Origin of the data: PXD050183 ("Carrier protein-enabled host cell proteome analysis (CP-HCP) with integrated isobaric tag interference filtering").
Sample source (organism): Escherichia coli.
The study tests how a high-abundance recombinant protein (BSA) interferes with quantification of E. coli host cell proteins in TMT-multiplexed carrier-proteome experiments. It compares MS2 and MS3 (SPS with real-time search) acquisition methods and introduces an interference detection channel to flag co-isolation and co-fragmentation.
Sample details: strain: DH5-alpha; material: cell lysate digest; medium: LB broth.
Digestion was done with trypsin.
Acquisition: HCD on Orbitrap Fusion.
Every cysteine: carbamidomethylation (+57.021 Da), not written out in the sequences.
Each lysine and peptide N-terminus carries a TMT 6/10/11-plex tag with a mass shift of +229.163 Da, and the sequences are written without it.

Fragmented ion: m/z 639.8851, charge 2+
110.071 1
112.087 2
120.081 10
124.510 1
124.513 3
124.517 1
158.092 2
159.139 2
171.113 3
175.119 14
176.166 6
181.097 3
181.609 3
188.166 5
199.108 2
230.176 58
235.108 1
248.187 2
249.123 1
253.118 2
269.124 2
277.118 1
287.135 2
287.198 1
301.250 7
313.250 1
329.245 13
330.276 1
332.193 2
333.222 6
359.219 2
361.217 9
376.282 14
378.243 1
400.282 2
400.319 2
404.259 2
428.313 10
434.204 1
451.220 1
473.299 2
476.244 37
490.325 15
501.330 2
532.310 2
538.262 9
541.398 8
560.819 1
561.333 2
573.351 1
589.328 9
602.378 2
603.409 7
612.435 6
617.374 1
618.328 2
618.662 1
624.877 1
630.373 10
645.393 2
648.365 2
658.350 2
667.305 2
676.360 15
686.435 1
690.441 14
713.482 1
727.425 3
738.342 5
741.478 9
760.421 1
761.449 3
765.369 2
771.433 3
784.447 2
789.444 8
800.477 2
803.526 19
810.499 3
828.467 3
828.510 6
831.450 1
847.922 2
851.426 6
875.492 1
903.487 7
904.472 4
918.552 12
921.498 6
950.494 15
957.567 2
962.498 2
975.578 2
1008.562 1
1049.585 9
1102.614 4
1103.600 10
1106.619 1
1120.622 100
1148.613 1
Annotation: 333.222 a_1, 361.217 b_1, 376.282 y_1, 473.299 y_2-NH3, 476.244 b_2, 490.325 y_2, 561.333 a_3, 589.328 b_3, 603.409 y_3, 648.365 a_4, 658.350 b_4-H2O, 676.360 b_4, 690.441 y_4, 761.449 a_5, 771.433 b_5-H2O, 789.444 b_5, 803.526 y_5, 875.492 a_6, 903.487 b_6, 918.552 y_6
Leading candidate: MDLSINK, very strong, 99%
Modified residues: only the fixed ones | Calculated mass: 1277.7419 Da | Precursor mass error: +10.7 ppm | Share of listed intensity explained: 30% | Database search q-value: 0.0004 | Termini: one end was not made by the enzyme